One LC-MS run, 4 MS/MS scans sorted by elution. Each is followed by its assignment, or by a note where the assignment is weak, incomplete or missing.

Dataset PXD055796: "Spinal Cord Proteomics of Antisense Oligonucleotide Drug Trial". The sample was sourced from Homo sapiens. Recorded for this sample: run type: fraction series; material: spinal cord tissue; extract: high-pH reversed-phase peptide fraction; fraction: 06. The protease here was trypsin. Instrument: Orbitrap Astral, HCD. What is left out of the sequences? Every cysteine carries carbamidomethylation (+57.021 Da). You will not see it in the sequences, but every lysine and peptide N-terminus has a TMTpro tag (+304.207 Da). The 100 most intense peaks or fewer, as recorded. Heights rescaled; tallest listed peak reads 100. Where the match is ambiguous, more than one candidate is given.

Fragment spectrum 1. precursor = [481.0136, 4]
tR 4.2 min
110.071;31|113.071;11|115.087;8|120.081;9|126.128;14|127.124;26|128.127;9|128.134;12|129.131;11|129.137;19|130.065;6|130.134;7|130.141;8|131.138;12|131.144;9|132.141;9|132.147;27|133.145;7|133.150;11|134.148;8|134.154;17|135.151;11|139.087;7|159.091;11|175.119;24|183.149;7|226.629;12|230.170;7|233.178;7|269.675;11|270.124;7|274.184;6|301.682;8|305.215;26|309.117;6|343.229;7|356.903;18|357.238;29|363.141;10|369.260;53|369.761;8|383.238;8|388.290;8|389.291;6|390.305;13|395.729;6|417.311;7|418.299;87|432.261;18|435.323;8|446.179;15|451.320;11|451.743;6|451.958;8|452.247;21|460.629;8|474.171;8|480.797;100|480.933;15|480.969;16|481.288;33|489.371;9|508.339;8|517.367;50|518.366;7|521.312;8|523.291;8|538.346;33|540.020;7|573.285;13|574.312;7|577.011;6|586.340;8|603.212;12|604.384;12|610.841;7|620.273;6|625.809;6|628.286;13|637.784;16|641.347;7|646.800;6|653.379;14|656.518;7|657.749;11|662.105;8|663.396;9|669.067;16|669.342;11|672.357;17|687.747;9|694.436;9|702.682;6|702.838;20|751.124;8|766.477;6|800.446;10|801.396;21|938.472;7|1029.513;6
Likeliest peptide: IVLQN[-17.0265]GAHEVFNHR - toss-up or IVLQ[-17.0265]NGAHEVFNHR - long shot
Too few site-determining ions to place the modification firmly.
Observed mass: 1920.025 Da
Labelled peaks, assuming the first: 110.071 imm(H), 120.081 imm(F), 126.128 tag reporter, 127.124 tag reporter, 128.127 tag reporter, 128.134 tag reporter, 129.131 tag reporter, 129.137 tag reporter, 130.134 tag reporter, 130.141 tag reporter, 131.138 tag reporter, 131.144 tag reporter, 132.141 tag reporter, 132.147 tag reporter, 133.145 tag reporter, 133.150 tag reporter, 134.148 tag reporter, 134.154 tag reporter, 135.151 tag reporter, 175.119 y1, 305.215 whole tag, 363.141 internal N[-17.0265]GAH, 390.305 a1, 418.299 b1, 489.371 a2, 517.367 b2, 518.366 b2 M+1, 573.285 y4, 637.784 y11-NH3++, 672.357 y5, 702.838 y12++, 801.396 y6

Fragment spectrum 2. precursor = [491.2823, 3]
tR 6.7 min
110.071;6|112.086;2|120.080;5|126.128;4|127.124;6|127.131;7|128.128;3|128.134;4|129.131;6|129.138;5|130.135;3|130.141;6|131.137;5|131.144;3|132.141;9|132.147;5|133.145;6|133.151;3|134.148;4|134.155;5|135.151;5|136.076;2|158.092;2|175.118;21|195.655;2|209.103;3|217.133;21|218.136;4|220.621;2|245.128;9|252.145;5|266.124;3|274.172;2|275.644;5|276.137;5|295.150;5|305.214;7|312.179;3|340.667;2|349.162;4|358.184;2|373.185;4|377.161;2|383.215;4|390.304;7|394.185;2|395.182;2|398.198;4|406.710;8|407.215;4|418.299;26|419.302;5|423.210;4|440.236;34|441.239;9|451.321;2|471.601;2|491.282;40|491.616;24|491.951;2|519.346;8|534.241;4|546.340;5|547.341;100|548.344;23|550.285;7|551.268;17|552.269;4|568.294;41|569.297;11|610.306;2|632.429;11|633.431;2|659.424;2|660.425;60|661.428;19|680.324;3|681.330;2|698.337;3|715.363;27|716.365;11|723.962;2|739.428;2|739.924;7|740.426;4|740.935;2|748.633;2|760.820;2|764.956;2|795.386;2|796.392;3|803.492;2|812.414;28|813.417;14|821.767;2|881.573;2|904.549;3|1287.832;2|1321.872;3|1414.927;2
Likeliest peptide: LELPFQGAHR - near certain
Protein: Myelin-associated glycoprotein (MAG, P20916) | Observed mass: 1470.825 Da
Labelled peaks: 110.071 imm(H), 112.086 imm(R-NH3), 120.080 imm(F), 126.128 tag reporter, 127.124 tag reporter, 127.131 tag reporter, 128.128 tag reporter, 128.134 tag reporter, 129.131 tag reporter, 129.138 tag reporter, 130.135 tag reporter, 130.141 tag reporter, 131.137 tag reporter, 131.144 tag reporter, 132.141 tag reporter, 132.147 tag reporter, 133.145 tag reporter, 133.151 tag reporter, 134.148 tag reporter, 134.155 tag reporter, 135.151 tag reporter, 158.092 y1-NH3, 175.118 y1, 209.103 internal AH, 217.133 internal PF-CO, 218.136 internal PF-CO M+1, 220.621 y4++, 245.128 internal PF, 266.124 internal GAH, 276.137 y5-NH3++, 295.150 y2-NH3, 305.214 whole tag, 312.179 y2, 358.184 y6++, 373.185 internal PFQ, 383.215 y3, 390.304 a1, 394.185 internal QGAH, 398.198 y7-NH3++, 406.710 y7++, 407.215 y7++ M+1, 418.299 b1, 419.302 b1 M+1, 423.210 y4-NH3, 440.236 y4, 441.239 y4 M+1, 491.282 precursor+++, 491.616 precursor+++ M+1, 491.951 precursor+++ M+2, 519.346 a2, 547.341 b2, 548.344 b2 M+1, 551.268 y5-NH3, 552.269 y5-NH3 M+1, 568.294 y5, 569.297 y5 M+1, 632.429 a3, 633.431 a3 M+1, 660.425 b3, 661.428 b3 M+1, 698.337 y6-NH3, 715.363 y6, 716.365 y6 M+1, 795.386 y7-NH3, 812.414 y7, 813.417 y7 M+1, 904.549 b5

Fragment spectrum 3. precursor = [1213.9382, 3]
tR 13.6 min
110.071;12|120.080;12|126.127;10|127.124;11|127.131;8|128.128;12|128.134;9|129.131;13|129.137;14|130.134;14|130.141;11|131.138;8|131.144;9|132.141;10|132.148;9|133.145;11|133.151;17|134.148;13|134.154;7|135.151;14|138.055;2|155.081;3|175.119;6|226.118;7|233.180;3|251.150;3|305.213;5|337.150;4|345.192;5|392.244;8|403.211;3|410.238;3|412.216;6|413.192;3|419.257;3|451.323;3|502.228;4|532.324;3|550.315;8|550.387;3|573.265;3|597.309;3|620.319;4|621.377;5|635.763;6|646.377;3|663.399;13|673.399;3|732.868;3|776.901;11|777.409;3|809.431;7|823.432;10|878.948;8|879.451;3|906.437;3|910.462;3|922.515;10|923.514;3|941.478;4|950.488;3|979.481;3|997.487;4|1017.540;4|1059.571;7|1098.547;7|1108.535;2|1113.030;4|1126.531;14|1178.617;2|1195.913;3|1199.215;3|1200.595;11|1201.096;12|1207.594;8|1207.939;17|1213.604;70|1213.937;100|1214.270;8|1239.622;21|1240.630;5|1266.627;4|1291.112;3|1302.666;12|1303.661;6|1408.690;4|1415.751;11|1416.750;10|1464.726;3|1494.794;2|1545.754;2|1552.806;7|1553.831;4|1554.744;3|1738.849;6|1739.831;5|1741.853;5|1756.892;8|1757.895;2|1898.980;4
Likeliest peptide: SGTICSSELPGAFEAAGFHLNEHLYNMIIR picked at isotope +1 - near certain
Protein: Calpain small subunit 1 (CAPNS1, P04632) | Observed mass: 3638.793 Da (M+1 peak)
Labelled peaks: 110.071 imm(H), 120.080 imm(F), 126.127 tag reporter, 127.124 tag reporter, 127.131 tag reporter, 128.128 tag reporter, 128.134 tag reporter, 129.131 tag reporter, 129.137 tag reporter, 130.134 tag reporter, 130.141 tag reporter, 131.138 tag reporter, 131.144 tag reporter, 132.141 tag reporter, 132.148 tag reporter, 133.145 tag reporter, 133.151 tag reporter, 134.148 tag reporter, 134.154 tag reporter, 135.151 tag reporter, 155.081 internal PG, 175.119 y1, 226.118 internal PGA, 251.150 internal HL, 305.213 whole tag, 392.244 b1, 413.192 internal AGFH, 502.228 internal PGAFE, 532.324 y4, 550.315 b3, 573.265 internal PGAFEA, 646.377 y5, 663.399 b4, 776.901 y12++, 777.409 y12++ M+1, 809.431 y6, 823.432 b5, 878.948 y14++, 879.451 y14++ M+1, 910.462 b6, 922.515 y7, 923.514 y7 M+1, 941.478 y16-NH3++, 979.481 b7-H2O, 997.487 b7, 1059.571 y8, 1098.547 a8, 1108.535 b8-H2O, 1126.531 b8, 1200.595 y21++, 1201.096 y21++ M+1, 1207.594 precursor-H2O+++, 1207.939 precursor-H2O+++ M+1, 1213.604 precursor+++, 1213.937 precursor+++ M+1, 1214.270 precursor+++ M+2, 1239.622 b9, 1240.630 b9 M+1, 1302.666 y10, 1303.661 y10 M+1, 1408.690 y25++, 1415.751 y11, 1416.750 y11 M+1, 1464.726 b12, 1545.754 b26-NH3++, 1552.806 y12, 1756.892 y14, 1757.895 y14 M+1, 1898.980 y16

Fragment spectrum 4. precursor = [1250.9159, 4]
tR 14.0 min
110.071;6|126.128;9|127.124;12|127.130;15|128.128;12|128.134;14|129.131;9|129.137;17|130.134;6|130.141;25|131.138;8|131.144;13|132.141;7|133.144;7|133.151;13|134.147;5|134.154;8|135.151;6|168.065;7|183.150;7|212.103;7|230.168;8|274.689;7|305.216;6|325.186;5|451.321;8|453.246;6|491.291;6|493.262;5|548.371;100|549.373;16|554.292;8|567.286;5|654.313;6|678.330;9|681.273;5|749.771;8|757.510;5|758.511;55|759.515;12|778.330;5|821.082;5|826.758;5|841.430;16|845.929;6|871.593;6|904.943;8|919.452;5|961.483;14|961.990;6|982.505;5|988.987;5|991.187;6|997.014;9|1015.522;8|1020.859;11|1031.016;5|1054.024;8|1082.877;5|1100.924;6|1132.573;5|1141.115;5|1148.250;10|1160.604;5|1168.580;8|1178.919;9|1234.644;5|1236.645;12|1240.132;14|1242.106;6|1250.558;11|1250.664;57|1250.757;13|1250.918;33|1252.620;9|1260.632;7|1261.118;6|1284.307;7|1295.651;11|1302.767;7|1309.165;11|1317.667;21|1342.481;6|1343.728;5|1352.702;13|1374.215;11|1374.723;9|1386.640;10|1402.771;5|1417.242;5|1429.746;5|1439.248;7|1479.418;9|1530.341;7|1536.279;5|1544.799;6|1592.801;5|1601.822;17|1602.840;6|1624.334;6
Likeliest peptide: WGETPLHTACRHGLAN[+0.9840]LTAELLQQGANPNLQTEEALPLPK picked at isotope +2 - very likely
Protein: Rabankyrin-5 (ANKFY1, Q9P2R3) | Observed mass: 4999.634 Da (M+2 peak)
Labelled peaks: 110.071 imm(H), 126.128 tag reporter, 127.124 tag reporter, 127.130 tag reporter, 128.128 tag reporter, 128.134 tag reporter, 129.131 tag reporter, 129.137 tag reporter, 130.134 tag reporter, 130.141 tag reporter, 131.138 tag reporter, 131.144 tag reporter, 132.141 tag reporter, 133.144 tag reporter, 133.151 tag reporter, 134.147 tag reporter, 134.154 tag reporter, 135.151 tag reporter, 274.689 y2++, 305.216 whole tag, 325.186 internal PNL, 451.321 y1, 453.246 internal PNLQ, 491.291 b1, 548.371 y2, 549.373 y2 M+1, 554.292 b7-H2O++, 758.511 y4, 759.515 y4 M+1, 871.593 y5, 1020.859 b25+++, 1054.024 b16++, 1234.644 y31+++, 1252.620 b20-NH3++, 1261.118 b20++, 1309.165 b21-NH3++, 1317.667 b21++, 1374.215 b22++, 1374.723 b22++ M+1, 1429.746 b23-NH3++